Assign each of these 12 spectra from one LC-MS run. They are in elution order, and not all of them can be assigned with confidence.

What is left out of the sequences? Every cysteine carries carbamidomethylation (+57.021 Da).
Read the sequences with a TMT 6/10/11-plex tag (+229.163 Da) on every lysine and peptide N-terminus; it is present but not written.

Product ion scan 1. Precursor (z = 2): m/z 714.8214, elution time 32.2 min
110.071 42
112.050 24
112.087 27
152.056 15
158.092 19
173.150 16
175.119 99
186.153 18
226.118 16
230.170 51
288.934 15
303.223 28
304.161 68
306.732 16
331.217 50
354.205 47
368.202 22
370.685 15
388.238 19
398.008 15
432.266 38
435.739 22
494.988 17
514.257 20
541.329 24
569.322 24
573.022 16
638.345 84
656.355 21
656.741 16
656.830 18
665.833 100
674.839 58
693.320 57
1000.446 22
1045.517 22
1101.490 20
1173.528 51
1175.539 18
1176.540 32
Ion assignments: 175.119 y1; 304.161 y2; 693.320 y5; 331.217 b1; 432.266 b2; 569.322 b3; 158.092 y1-NH3; 1000.446 y8-H3PO4; 638.345 b4-H3PO4; 368.202 b5-H3PO4++; 514.257 b7-H3PO4++; 303.223 a1; 541.329 a3; 665.833 p-H3PO4++; 110.071 H immonium; 112.087 R-NH3 immonium; 230.170 tag ion
Proposed sequence: TTHS[+79.9663]PYEER - very strong
Share of listed intensity explained: 60%
Observed mass: 1427.628 Da
Order taken from the database: P5-E7

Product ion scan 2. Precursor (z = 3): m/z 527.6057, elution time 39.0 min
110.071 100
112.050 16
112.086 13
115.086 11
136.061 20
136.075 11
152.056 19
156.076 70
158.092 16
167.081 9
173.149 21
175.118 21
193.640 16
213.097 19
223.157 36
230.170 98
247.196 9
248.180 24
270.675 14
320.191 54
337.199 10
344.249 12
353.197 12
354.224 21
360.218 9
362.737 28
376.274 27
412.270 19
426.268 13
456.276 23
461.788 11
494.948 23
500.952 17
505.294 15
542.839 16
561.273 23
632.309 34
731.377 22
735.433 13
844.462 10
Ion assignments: 175.118 y1; 561.273 y5; 632.309 y6; 731.377 y7; 844.462 y8; 193.640 b1++; 158.092 y1-NH3; 456.276 b2-NH3; 320.191 b4-H3PO4++; 426.268 b6-H3PO4++; 461.788 b7-H3PO4++; 494.948 p-H3PO4+++; 112.086 R-NH3 immonium; 230.170 tag ion
Proposed sequence: RSPS[+79.9663]IVASNQGR - moderate; alternatively RS[+79.9663]PSIVASNQGR - very weak
The doubt is over which residue is modified.
Observed mass: 1579.795 Da

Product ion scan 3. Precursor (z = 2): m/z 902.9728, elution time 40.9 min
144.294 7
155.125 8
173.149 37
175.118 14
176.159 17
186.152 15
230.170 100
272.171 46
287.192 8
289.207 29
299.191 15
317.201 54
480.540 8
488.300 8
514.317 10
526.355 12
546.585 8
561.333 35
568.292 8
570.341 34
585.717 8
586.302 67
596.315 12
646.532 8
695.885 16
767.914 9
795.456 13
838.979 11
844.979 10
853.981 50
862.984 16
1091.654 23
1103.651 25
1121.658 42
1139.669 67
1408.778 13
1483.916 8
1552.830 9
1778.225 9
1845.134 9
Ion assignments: 175.118 y1; 272.171 y2; 317.201 b1; 586.302 b4; 596.315 y6-H3PO4; 1121.658 y9-H3PO4; 561.333 y9-H3PO4++; 695.885 y12-H3PO4++; 568.292 b4-H2O; 289.207 a1; 853.981 p-H3PO4++; 526.355 internal-PAK; 795.456 internal-PGDPAK; 230.170 tag ion
Proposed sequence: SPGDPAKPASS[+79.9663]PR - moderate; alternatively SPGDPAKPAS[+79.9663]SPR - very weak
The doubt is over which residue is modified.
Observed mass: 1803.931 Da

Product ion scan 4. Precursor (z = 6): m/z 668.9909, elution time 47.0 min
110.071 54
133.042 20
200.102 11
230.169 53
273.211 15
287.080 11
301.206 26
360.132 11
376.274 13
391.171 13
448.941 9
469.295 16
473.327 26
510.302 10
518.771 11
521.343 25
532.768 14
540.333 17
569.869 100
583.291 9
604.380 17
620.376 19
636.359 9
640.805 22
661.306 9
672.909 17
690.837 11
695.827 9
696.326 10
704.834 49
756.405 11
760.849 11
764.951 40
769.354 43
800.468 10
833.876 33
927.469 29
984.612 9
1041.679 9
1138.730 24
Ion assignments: 376.274 y1; 473.327 y2; 1041.679 y5; 521.343 y5++; 1138.730 y6; 569.869 y6++; 301.206 b1; 469.295 b3; 540.333 b4; 756.405 b6; 927.469 b8; 532.768 b9++; 583.291 b10++; 640.805 b11++; 704.834 b13++; 769.354 b14++; 833.876 b15++; 604.380 y7-H3PO4++; 672.909 y8-H3PO4++; 764.951 y10-H3PO4++; 800.468 y11-H3PO4++; 695.827 b13-H2O++; 696.326 b13-NH3++; 760.849 b14-NH3++; 273.211 a1; 200.102 internal-AQ; 360.132 internal-CAQ; 110.071 H immonium; 133.042 C(cam) immonium; 230.169 tag ion
Proposed sequence: APAASEGNHTDGAEEAAGSCAQAPSHS[+79.9663]PPNKPK - very strong
Share of listed intensity explained: 87%
Observed mass: 4007.902 Da
Order taken from the database: P2-A3, S5-E6, G7-N8, G12-A13, A16-S27, P29-K31

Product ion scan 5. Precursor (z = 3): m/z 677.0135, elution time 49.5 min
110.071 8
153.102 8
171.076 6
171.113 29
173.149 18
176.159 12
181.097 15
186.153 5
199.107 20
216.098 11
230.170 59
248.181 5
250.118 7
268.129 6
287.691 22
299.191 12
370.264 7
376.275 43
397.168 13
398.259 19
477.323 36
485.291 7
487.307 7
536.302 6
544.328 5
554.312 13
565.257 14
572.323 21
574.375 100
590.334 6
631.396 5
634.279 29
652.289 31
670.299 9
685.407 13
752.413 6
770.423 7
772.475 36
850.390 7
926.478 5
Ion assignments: 376.275 y1; 477.323 y2; 574.375 y3; 287.691 y3++; 772.475 y5; 397.168 b1; 670.299 b4; 398.259 b2-H3PO4; 485.291 b3-H3PO4; 565.257 b3-H2O; 572.323 b4-H3PO4; 652.289 b4-H2O; 770.423 b6-H3PO4; 850.390 b6-H2O; 171.113 internal-PT-CO; 181.097 internal-PT-H2O; 199.107 internal-PT; 216.098 internal-NT; 230.170 tag ion
Proposed sequence: S[+79.9663]VSSPTSSNTPTPTK - very strong
Share of listed intensity explained: 72%
Observed mass: 2028.019 Da
Order taken from the database: V2-S4, P5-T10, P11-T12

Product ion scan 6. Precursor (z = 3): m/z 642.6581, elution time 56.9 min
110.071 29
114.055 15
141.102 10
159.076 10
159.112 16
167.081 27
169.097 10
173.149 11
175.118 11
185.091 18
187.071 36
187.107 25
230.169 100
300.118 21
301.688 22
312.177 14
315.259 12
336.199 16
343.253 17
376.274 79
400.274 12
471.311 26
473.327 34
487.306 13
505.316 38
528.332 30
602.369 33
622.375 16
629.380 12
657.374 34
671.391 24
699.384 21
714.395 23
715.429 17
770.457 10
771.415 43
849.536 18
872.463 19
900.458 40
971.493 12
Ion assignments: 376.274 y1; 505.316 y2; 602.369 y3; 301.688 y3++; 343.253 b1; 400.274 b2; 471.311 b3; 528.332 b4; 657.374 b5; 714.395 b6; 771.415 b7; 900.458 b8; 971.493 b9; 487.306 y2-H2O; 671.391 y4-H3PO4; 336.199 y4-H3PO4++; 770.457 y5-H3PO4; 315.259 a1; 629.380 a5; 872.463 a8; 159.076 internal-AS; 159.112 internal-SV-CO; 169.097 internal-SV-H2O; 187.071 internal-GE; 187.107 internal-SV; 230.169 tag ion
Proposed sequence: LGAGEGGEASVS[+79.9663]PEK - very strong
Share of listed intensity explained: 73%
Observed mass: 1924.952 Da
Order taken from the database: S10-S12

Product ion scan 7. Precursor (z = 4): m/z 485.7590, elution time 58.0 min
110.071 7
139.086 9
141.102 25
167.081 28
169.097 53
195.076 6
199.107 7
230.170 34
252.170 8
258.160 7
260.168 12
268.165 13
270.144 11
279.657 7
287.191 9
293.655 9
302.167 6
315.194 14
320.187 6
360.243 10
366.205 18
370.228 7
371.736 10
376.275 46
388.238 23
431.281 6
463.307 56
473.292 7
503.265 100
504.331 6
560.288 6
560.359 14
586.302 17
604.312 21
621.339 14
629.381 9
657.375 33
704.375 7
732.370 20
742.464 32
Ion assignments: 376.275 y1; 463.307 y2; 560.359 y3; 287.191 b1; 388.238 b2; 503.265 b3; 604.312 b4; 732.370 b5; 629.381 y4-H3PO4; 315.194 y4-H3PO4++; 742.464 y5-H3PO4; 371.736 y5-H3PO4++; 370.228 b2-H2O; 586.302 b4-H2O; 360.243 a2; 704.375 a5; 141.102 internal-PA-CO; 169.097 internal-PA; 199.107 internal-TP; 268.165 internal-PAV; 270.144 internal-TPA; 230.170 tag ion
Proposed sequence: GTDTQTPAVLS[+79.9663]PSK - very strong
Share of listed intensity explained: 73%
Observed mass: 1939.007 Da
Order taken from the database: T6-S11

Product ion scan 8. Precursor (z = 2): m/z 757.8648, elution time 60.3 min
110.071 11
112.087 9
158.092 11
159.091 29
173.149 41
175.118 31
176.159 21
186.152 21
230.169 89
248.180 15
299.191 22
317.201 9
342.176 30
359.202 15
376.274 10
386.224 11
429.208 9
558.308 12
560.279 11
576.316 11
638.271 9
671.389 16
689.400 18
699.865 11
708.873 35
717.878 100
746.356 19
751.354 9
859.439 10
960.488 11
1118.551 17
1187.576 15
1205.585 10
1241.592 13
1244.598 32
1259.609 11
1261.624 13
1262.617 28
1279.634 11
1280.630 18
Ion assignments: 175.118 y1; 359.202 y3; 560.279 y5; 746.356 y6; 859.439 y7; 960.488 y8; 1118.551 y10; 158.092 y1-NH3; 342.176 y3-NH3; 429.208 y4-NH3; 386.224 b2-H3PO4; 558.308 b4-H3PO4; 638.271 b4-H2O; 671.389 b5-H3PO4; 751.354 b5-H2O; 708.873 p-H3PO4++; 112.087 R-NH3 immonium; 159.091 W immonium; 230.169 tag ion
Proposed sequence: S[+79.9663]SATLWNSPSR - strong; alternatively SS[+79.9663]ATLWNSPSR - very weak
The doubt is over which residue is modified.
Share of listed intensity explained: 47%
Observed mass: 1513.715 Da
Order taken from the database: S2-A3, N7-S8, P9-S10

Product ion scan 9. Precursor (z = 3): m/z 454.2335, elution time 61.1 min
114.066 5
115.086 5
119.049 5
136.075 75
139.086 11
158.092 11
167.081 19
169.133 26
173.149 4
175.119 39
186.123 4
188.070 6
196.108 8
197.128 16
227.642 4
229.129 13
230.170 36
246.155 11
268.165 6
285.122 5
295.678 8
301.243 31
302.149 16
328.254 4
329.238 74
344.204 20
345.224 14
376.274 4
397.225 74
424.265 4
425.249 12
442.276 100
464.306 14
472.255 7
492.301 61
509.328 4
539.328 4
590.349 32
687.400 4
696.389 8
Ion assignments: 175.119 y1; 246.155 y2; 345.224 y3; 442.276 y4; 539.328 y5; 329.238 b1; 492.301 b2; 158.092 y1-NH3; 229.129 y2-NH3; 424.265 y4-H2O; 425.249 y4-NH3; 301.243 a1; 464.306 a2; 169.133 internal-PV-CO; 197.128 internal-PV; 268.165 internal-PVA; 136.075 Y immonium; 230.170 tag ion
Proposed sequence: VYYS[+79.9663]PPVAR - strong
Share of listed intensity explained: 68%
Observed mass: 1359.679 Da
Order taken from the database: Y3-S4

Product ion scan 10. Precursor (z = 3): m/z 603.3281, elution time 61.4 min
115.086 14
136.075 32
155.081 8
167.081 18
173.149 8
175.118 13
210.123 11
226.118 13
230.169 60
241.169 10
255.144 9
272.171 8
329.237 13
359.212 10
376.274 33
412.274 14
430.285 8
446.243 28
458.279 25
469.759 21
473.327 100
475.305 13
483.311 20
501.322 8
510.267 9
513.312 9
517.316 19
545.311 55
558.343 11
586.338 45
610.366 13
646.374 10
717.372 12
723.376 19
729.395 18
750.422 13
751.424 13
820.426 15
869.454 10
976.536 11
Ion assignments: 376.274 y1; 473.327 y2; 359.212 b1; 446.243 b2; 545.311 b3; 729.395 b5; 869.454 b7-H3PO4; 517.316 a3; 230.169 tag ion
Proposed sequence: ESVPSAS[+79.9663]PTGIPK - strong; alternatively ESVPSASPT[+79.9663]GIPK - very weak
The doubt is over which residue is modified.
Share of listed intensity explained: 43%
Observed mass: 1806.962 Da
Order taken from the database: P4-S5, A6-I11

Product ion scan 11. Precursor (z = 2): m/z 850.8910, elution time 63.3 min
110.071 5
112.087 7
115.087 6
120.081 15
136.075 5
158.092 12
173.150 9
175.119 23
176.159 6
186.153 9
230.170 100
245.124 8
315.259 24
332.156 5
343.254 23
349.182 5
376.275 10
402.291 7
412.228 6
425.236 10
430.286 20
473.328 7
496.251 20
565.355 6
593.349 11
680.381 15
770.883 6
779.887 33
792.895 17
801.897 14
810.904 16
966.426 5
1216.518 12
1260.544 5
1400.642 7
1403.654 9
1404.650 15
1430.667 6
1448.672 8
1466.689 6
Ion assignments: 175.119 y1; 349.182 y3; 496.251 y4; 343.254 b1; 430.286 b2; 593.349 b3; 680.381 b4; 158.092 y1-NH3; 245.124 y2-NH3; 332.156 y3-NH3; 1260.544 y11-H3PO4; 315.259 a1; 402.291 a2; 565.355 a3; 801.897 p-H3PO4++; 112.087 R-NH3 immonium; 120.081 F immonium; 136.075 Y immonium; 230.170 tag ion
Proposed sequence: LSYSTS[+79.9663]QEFSSR - weak; alternatively LSYST[+79.9663]SQEFSSR - very weak
The doubt is over which residue is modified.
Observed mass: 1699.767 Da

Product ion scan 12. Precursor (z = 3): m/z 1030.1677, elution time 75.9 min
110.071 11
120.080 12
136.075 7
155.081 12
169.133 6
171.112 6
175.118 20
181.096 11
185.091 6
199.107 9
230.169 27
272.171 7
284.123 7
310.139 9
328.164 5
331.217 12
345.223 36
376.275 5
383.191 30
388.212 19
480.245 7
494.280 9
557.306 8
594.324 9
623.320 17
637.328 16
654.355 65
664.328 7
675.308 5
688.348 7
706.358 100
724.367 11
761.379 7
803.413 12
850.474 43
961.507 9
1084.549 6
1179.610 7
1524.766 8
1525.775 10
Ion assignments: 175.118 y1; 345.223 y3; 557.306 y5; 654.355 y6; 850.474 y8; 1179.610 y11; 1524.766 y14; 331.217 b1; 494.280 b2; 623.320 b3; 724.367 b4; 637.328 y6-NH3; 961.507 y9-NH3; 706.358 b4-H2O; 803.413 b5-H2O; 1084.549 b8-H3PO4; 155.081 internal-PG; 171.112 internal-GL; 181.096 internal-TP-H2O; 199.107 internal-TP; 284.123 internal-PDA; 310.139 internal-PPD; 383.191 internal-PGLD; 480.245 internal-PGLDP; 675.308 internal-PTFSNQ; 120.080 F immonium; 136.075 Y immonium; 230.169 tag ion; 1525.775 y14 isotope
Proposed sequence: TYETPPPS[+79.9663]PGLDPTFSNQPVPPDAVR - moderate; alternatively TYET[+79.9663]PPPSPGLDPTFSNQPVPPDAVR - very weak
The doubt is over which residue is modified.
Observed mass: 3087.481 Da

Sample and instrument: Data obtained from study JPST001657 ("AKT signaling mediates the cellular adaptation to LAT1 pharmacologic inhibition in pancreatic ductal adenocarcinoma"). organism=Homo sapiens. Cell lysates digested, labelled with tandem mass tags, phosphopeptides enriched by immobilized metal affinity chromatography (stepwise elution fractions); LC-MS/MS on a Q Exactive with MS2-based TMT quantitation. Proteolysis was carried out with trypsin. The instrument in this experiment was Q Exactive.